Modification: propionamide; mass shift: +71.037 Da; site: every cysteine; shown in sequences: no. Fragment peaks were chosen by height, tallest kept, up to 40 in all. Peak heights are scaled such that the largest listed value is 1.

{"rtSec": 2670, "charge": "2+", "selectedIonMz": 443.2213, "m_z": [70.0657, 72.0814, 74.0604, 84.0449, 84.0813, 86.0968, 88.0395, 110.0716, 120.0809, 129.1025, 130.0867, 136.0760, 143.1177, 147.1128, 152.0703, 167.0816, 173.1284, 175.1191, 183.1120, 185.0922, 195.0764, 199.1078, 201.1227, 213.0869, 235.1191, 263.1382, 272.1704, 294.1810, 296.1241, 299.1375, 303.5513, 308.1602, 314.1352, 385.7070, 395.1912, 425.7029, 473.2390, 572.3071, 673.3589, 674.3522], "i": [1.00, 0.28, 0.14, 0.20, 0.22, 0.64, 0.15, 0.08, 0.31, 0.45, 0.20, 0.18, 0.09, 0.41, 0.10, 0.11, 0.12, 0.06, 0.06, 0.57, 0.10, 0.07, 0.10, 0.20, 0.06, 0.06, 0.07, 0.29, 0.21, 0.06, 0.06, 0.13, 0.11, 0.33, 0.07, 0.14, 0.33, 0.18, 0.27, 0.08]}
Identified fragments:
147.1128: y1
473.2390: y3
572.3071: y4
673.3589: y5
213.0869: b2
314.1352: b3
129.1025: y1-H2O
130.0867: y1-NH3
195.0764: b2-H2O
296.1241: b3-H2O
395.1912: b4-H2O
185.0922: a2
173.1284: internal-TV-CO
183.1120: internal-TV-H2O
201.1227: internal-TV
263.1382: internal-VY
70.0657: imm. P
72.0814: imm. V
74.0604: imm. T
84.0813: imm. K-NH3
88.0395: imm. D
136.0760: imm. Y
Call: PDTVYYK
Est. probability: 95%
PTMs: none
Mass error: +0.1 ppm
Cleavages seen: 4 of 6
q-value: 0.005
Protein's organism: Bos taurus
Residues whose order the peaks leave open: P1-D2

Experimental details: Organism(s): Bos taurus. The sample: strain: German Holstein; material: kidney cortex and medulla; medium: total mixed ration, 15% crude protein. Digest: trypsin. The measurements were made on Q Exactive HF.